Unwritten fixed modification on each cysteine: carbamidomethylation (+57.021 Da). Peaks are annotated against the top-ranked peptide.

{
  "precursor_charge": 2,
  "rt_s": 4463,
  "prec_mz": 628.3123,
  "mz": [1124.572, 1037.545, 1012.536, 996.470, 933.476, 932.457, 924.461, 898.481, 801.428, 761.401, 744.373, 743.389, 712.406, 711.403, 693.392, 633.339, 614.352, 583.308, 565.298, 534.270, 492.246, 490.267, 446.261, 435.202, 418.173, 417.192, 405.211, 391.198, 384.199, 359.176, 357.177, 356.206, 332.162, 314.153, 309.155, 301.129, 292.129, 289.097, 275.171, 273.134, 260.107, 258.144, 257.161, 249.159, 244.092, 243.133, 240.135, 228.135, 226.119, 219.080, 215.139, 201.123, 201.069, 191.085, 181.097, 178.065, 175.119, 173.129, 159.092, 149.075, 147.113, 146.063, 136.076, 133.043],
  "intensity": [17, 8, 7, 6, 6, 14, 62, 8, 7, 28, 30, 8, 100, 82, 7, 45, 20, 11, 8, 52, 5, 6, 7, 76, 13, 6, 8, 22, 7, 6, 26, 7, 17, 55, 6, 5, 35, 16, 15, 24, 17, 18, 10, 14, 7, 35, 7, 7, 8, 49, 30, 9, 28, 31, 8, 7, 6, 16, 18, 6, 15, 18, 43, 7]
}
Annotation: y3 at 435.202 | y7 at 924.461 | b3-H2O at 314.153 | y4 at 534.270 | b2 at 219.080 | y5 at 633.339 | immonium Y at 136.076 | internal YQ at 292.129 | a2 at 191.085 | y6-NH3 at 744.373 | b2-H2O at 201.069 | y6 at 761.401 | internal YQV at 391.198 | y2-NH3 at 258.144 | internal VC at 260.107 | y9 at 1124.572 | b3 at 332.162 | internal SI-CO at 173.129 | internal CQ at 289.097 | y1 at 147.113 | y2 at 275.171 | y3-NH3 at 418.173 | y2-H2O at 257.161 | internal SI at 201.123 | internal IYQ at 405.211 | y8 at 1037.545 | internal QV at 228.135 | immonium C(cam) at 133.043 | internal YQVV at 490.267 | internal VVC at 359.176 | y3-H2O at 417.192 | internal SIYQ at 492.246
Putative IDs: {"MSIYQVVCQK": "firm, 99%"}
Modifications: only the fixed ones; Elemental formula: C54H90N14O16S2; Calculated monoisotopic mass: 1254.6101 Da; Precursor error: -0.0 ppm; Share of listed intensity explained: 59%; Bonds covered: 9 of 9; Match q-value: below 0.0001; From protein: Cyclopropane-fatty-acyl-phospholipid synthase (cfa, Q1LK06); Position in protein: 380-389; Protein's organism: Cupriavidus metallidurans; Observed mass: 1254.610 Da; Order taken from the database: none
Likely co-fragmented peptide: LENWPPAGLEK, charge 2, m/z 627.33; its peaks: b2 at 243.133 | b3 at 357.177 | y4 at 446.261 | y6 at 614.352 | y7 at 711.403

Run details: Sample source (organism): Cupriavidus metallidurans CH34. Recorded for this sample: medium: Tris-buffered mineral salt medium with sodium gluconate. For digestion, trypsin was used. The instrument in this experiment was Orbitrap Exploris 480; ions were fragmented by HCD.